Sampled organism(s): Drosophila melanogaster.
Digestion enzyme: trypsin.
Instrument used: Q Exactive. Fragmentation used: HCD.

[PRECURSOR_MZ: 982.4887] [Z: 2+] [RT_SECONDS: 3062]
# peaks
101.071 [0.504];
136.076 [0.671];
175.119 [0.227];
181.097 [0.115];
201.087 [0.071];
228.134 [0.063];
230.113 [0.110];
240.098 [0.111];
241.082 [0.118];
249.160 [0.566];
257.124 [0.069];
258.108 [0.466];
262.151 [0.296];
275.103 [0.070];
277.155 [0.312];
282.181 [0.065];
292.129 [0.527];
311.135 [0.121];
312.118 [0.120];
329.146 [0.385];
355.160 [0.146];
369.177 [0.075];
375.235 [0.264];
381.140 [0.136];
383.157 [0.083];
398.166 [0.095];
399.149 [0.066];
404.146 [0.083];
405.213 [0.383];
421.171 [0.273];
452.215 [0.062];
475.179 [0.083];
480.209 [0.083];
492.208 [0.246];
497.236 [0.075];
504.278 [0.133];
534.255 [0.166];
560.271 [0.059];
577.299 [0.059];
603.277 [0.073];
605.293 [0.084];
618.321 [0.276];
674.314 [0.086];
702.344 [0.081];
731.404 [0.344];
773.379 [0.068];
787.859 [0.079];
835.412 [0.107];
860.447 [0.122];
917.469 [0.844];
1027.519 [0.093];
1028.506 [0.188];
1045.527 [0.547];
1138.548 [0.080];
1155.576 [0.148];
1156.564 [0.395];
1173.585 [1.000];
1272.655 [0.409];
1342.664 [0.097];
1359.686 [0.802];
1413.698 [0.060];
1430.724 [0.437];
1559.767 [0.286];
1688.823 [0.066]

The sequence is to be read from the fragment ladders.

Precursor neutral mass is 1962.963 Da (m/z 982.4887, charge state 2+).

Take water plus a proton (19.018) as the start and read the y series from the C-terminus:
y1 175.119: +156.101 = R
y2 262.151: +87.032 = S
y3 375.235: +113.084 = L/I
y4 504.278: +129.043 = E
y5 618.321: +114.043 = N
y6 731.404: +113.083 = L/I
y7 860.447: +129.043 = E
y8 917.469: +57.022 = G
y9 1045.527: +128.058 = Q
y10 1173.585: +128.058 = Q
y11 1272.655: +99.070 = V
y12 1359.686: +87.031 = S
y13 1430.724: +71.038 = A
y14 1559.767: +129.043 = E
Whole peptide (MH+) minus the last y ion: 404.20 = residues left unassigned

We read the b series from the N-terminus, starting from a proton (1.007):
b2 277.155: +276.148 = a mass that would fit L/I + Y
b3 405.213: +128.058 = Q
b4 534.255: +129.042 = E
b5 605.293: +71.038 = A

What the steps support is <gap 276.148>QEASVQQGELNELSR; they leave the rest open. L = Leu or Ile.

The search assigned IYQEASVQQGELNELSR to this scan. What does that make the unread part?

IY accounts for the 276.148 gap (calc. 276.147).
Whole peptide: calculated 1962.965 Da, measured 1962.963.

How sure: firm
Annotation: 101.071 (immonium Q), 136.076 (immonium Y), 175.119 (y_1+), 201.087 (int(EA)), 228.134 (int(VQ)), 230.113 (int(QE-CO)), 240.098 (int(QE-H2O)), 249.160 (a_2+), 257.124 (int(QQ)), 258.108 (int(QE)), 262.151 (y_2+), 277.155 (b_2+), 292.129 (int(YQ)), 311.135 (int(QEA-H2O)), 329.146 (int(QEA)), 375.235 (y_3+), 405.213 (b_3+), 421.171 (int(YQE)), 492.208 (int(YQEA)), 504.278 (y_4+), 534.255 (b_4+), 577.299 (a_5+), 605.293 (b_5+), 618.321 (y_5+), 674.314 (b_6-H2O+), 731.404 (y_6+), 773.379 (b_7-H2O+), 835.412 (y_15-H2O++), 860.447 (y_7+), 917.469 (y_8+), 1027.519 (y_9-H2O+), 1028.506 (y_9-NH3+), 1045.527 (y_9+), 1155.576 (y_10-H2O+), 1156.564 (y_10-NH3+), 1173.585 (y_10+), 1272.655 (y_11+), 1342.664 (y_12-NH3+), 1359.686 (y_12+), 1413.698 (y_13-NH3+), 1430.724 (y_13+), 1559.767 (y_14+)